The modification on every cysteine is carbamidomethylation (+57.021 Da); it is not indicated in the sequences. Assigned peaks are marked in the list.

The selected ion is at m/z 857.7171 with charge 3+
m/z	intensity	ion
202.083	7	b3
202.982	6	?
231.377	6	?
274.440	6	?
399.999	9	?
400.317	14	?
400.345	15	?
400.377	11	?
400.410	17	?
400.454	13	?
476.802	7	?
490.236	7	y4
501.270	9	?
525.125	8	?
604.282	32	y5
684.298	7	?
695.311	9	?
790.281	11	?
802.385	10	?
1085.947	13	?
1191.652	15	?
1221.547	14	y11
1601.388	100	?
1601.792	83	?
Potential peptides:
1. GGSETAADKYQQNDSSSQINSNNR - weak, 60%
Observed mass: 2570.129 Da

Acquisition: Origin (species): Schistosoma mansoni. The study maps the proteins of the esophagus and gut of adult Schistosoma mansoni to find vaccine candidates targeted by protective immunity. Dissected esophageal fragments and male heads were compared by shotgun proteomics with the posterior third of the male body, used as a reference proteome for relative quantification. Recorded for this sample: material: esophageal fragment; time: adult, 45 days after mouse infection. Digestion: trypsin.